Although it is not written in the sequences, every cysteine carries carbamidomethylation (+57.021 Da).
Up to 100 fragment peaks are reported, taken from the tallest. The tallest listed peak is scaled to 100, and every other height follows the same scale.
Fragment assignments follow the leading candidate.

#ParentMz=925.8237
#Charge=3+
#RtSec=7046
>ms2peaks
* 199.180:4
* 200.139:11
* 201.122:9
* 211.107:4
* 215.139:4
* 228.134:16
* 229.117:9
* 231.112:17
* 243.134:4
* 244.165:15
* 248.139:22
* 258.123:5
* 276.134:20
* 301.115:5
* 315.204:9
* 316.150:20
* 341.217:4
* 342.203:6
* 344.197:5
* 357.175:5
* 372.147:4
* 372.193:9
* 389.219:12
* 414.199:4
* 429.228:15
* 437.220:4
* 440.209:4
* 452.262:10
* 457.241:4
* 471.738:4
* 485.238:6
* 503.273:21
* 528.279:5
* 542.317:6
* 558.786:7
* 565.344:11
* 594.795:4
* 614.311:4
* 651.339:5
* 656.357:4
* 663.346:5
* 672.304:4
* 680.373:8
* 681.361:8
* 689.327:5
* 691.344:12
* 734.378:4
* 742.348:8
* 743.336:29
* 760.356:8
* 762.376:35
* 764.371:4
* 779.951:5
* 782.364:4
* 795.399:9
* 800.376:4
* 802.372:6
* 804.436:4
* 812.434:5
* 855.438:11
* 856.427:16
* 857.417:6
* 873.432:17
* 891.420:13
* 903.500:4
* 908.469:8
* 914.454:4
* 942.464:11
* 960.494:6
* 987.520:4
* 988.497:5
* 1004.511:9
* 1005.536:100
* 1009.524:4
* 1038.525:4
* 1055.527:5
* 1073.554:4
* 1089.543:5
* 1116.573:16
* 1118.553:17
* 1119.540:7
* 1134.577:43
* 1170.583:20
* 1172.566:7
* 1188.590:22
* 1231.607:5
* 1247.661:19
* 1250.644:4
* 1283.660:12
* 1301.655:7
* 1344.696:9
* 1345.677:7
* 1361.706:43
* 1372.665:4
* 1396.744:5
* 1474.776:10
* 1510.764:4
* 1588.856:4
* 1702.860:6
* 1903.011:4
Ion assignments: 244.17 y2 +PK, 315.20 y3 +A, 452.26 y4 +H, 565.34 y5 +L, 680.37 y6 +D, 795.40 y7 +D, 908.47 y8 +L, 1005.54 y9 +P, 503.27 y9++, 1134.58 y10 +E, 1247.66 y11 +I, 1361.71 y12 +N, 681.36 y12++, 1474.78 y13 +I, 1903.01 y17, 276.13 b2 +QF, 389.22 b3 +I, 689.33 b6 +GEN, 760.36 b7 +A, 873.43 b8 +L, 960.49 b9 +S, 1073.55 b10 +I, 1188.59 b11 +D, 1301.66 b12 +L, 663.35 y6-NH3, 987.52 y9-H2O, 988.50 y9-NH3, 1116.57 y10-H2O, 558.79 y10-H2O++, 1344.70 y12-NH3, 258.12 b2-H2O, 372.19 b3-NH3, 672.30 b6-NH3, 742.35 b7-H2O, 743.34 b7-NH3, 855.44 b8-H2O, 856.43 b8-NH3, 942.46 b9-H2O, 1170.58 b11-H2O, 1283.66 b12-H2O, 1396.74 b13-H2O, 1510.76 b14-H2O, 248.14 a2, 200.14 int IN-CO, 201.12 int LS, 215.14 int IE-CO, 228.13 int IN, 229.12 int ID, 243.13 int IE, 301.12 int GEN, 316.15 int SID, 341.22 int LIN, 342.20 int IDL, 357.18 int NIE, 414.20 int IGEN, 691.34 int PLDDLH
Sequence: QFIGENALSIDLINIEPLDDLHAPK
Confidence: secure, 99%
Formula: C125H199N31O40; Calculated monoisotopic mass: 2774.4491 Da; Explained intensity: 72%; Bond coverage: 20 of 24; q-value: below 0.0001; Source protein: Arginine decarboxylase (BATR1942_05090, A0ABM5LW50); Residues: 40-64; Measured neutral mass: 2774.449 Da; Residues the ladder does not order: Q1-F2, G4-N6, P24-K25

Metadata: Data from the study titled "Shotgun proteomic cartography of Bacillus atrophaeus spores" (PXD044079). Species: Bacillus atrophaeus ATCC 9372. Recorded for this sample: strain: ATCC 9372; material: spores; extract: SDS-PAGE single band, trypsin digest. Cleavage enzyme: trypsin. Instrument for these spectra: Q Exactive HF.